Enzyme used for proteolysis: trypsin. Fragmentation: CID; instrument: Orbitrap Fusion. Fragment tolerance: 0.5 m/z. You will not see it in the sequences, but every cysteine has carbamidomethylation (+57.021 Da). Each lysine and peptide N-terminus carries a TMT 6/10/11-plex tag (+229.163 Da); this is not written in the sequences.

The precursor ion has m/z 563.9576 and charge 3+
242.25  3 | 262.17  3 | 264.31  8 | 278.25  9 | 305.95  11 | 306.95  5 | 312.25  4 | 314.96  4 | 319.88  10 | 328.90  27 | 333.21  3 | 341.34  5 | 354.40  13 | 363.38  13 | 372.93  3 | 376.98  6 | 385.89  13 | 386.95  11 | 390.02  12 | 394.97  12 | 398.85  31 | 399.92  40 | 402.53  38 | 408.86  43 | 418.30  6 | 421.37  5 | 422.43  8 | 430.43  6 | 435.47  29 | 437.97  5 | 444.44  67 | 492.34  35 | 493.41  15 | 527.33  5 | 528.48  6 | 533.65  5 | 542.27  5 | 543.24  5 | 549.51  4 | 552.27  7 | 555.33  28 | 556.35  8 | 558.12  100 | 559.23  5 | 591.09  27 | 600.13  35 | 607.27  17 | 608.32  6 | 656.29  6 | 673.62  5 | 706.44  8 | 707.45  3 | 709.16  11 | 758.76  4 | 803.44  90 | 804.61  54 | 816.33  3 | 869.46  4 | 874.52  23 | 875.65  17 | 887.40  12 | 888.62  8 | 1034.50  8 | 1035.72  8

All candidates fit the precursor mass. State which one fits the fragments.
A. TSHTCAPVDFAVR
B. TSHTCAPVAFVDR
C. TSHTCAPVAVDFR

A fits best. b and y ions that find a matching peak: 22 for A, 19 for B and 19 for C.

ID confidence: 99%
Assignments: 278.25 -> b3^2, 328.90 -> b4^2, 402.53 -> y7^2, 408.86 -> b5^2, 418.30 -> b2, 435.47 -> b6-18^2, 437.97 -> y8^2, 444.44 -> b6^2, 492.34 -> y4, 493.41 -> y4+i, 527.33 -> a3, 542.27 -> b8^2, 555.33 -> b3, 556.35 -> b3+i, 558.12 -> precursor-18^3, 591.09 -> b9-18^2, 600.13 -> b9^2, 607.27 -> y5, 608.32 -> y5+i, 656.29 -> b4, 706.44 -> y6, 707.45 -> y6+i, 709.16 -> b11^2, 803.44 -> y7, 804.61 -> y7+i, 816.33 -> b5, 869.46 -> b6-18, 874.52 -> y8, 887.40 -> b6, 1034.50 -> y9